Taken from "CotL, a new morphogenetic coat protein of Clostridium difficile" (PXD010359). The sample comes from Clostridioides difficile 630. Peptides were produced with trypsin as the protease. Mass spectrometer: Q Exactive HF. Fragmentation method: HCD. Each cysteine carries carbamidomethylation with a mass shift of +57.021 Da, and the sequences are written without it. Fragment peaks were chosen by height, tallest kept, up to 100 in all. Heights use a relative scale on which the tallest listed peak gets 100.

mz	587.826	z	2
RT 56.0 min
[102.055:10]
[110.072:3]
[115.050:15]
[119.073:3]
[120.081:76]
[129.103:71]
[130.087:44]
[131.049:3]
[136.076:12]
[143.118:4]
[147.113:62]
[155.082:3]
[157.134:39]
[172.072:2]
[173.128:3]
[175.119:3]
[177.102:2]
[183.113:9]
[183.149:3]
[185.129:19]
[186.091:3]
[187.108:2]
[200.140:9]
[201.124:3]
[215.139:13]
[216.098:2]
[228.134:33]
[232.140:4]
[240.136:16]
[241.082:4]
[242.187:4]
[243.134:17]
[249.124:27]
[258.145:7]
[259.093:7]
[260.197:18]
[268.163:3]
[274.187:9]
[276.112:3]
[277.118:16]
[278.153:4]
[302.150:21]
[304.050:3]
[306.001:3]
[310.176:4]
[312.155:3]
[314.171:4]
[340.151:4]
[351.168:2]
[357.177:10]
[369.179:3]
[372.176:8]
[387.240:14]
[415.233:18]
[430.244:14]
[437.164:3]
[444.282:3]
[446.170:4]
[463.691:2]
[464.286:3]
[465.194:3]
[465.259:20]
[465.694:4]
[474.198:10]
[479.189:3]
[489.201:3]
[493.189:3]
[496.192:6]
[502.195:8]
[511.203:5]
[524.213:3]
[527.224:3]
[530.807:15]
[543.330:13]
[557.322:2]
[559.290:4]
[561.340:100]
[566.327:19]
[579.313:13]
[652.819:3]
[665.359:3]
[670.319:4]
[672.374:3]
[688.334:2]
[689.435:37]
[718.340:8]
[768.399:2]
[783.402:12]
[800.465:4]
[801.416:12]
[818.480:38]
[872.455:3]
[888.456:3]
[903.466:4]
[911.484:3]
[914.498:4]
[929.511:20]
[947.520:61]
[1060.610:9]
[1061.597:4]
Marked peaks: 147.113 -> y1+ +K, 260.197 -> y2+ +I, 464.286 -> y4+ +GF, 561.340 -> y5+ +P, 689.435 -> y6+ +K, 818.480 -> y7+ +E, 947.520 -> y8+ +E, 1060.610 -> y9+ +L, 530.807 -> y9++, 115.050 -> b1+ +(carb)-A, 228.134 -> b2+ +L, 357.177 -> b3+ +E, 768.399 -> b7+, 129.103 -> y1-H2O+, 130.087 -> y1-NH3+, 242.187 -> y2-H2O+, 800.465 -> y7-H2O+, 929.511 -> y8-H2O+, 465.259 -> y8-H2O++, 200.140 -> a2+, 579.313 -> prec-NH3++, 155.082 -> internal PG, 215.139 -> internal LE-CO, 240.136 -> internal EK-H2O, 241.082 -> internal EE-H2O, 243.134 -> internal LE, 258.145 -> internal EK, 259.093 -> internal EE, 302.150 -> internal PGF, 372.176 -> internal LEE, 415.233 -> internal PGFI, 430.244 -> internal KPGF, 102.055 -> immonium E, 120.081 -> immonium F
Potential peptides:
#1 (carb)-ALEEKPGFIK, 90%
Modifications: carbamylation on the N-terminus; Bonds covered: 9 of 9; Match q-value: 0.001; Protein's organism: Clostridioides difficile; Neutral mass: 1173.637 Da; Stretches of unproven order: none